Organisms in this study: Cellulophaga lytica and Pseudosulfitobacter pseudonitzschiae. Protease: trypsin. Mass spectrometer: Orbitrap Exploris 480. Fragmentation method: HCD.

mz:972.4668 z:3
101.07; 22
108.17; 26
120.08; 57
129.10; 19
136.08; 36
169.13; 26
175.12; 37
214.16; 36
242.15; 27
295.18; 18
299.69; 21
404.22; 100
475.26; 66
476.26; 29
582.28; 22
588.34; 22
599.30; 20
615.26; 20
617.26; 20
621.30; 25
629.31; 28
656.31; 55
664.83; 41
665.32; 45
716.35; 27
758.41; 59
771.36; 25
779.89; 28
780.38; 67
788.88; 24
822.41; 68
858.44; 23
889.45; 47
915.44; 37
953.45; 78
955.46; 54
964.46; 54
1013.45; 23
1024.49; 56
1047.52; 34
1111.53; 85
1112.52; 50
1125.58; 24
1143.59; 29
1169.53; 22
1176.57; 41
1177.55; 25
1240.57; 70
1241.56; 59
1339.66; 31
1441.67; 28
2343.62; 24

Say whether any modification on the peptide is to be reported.
Reportable modification: yes; oxidation on M21.

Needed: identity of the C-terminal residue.
Arginine (R)

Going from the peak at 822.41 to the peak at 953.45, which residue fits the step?
The gap equals 131.04 and corresponds to methionine (M), which has a residue mass of 131.04.

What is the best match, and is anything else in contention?
QIAEDKMVDLNAFTVESAMSM[Oxidation]IAGTAR, 90%

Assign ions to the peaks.
  101.07 a1
  120.08 immonium F
  175.12 y1
  214.16 a2
  242.15 b2
  295.18 b3-18
  404.22 y4
  475.26 y5
  588.34 y6
  629.31 b11^2
  656.31 b12-17^2
  664.83 b12^2
  665.32 b12^2 isotope
  758.41 y8-64
  779.89 b14-18^2
  780.38 b14-17^2
  788.88 b14^2
  822.41 y8
  889.45 y9-64
  953.45 y9
  1013.45 b9-17
  1024.49 y10
  1047.52 y11-64
  1111.53 y11
  1143.59 b10
  1176.57 y12-64
  1240.57 y12

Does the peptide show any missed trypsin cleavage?
After K6; 1 in total.

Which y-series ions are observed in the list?
y1, y4, y5, y6, y8, y9, y10, y11 and y12.

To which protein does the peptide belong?
Large ribosomal subunit protein uL11 (rplK, F0RA34, Cellulophaga lytica), residues 107 to 133.

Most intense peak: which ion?
The identity of the m/z 404.22 peak is y4: the last 4 residues (GTAR), charge 1+.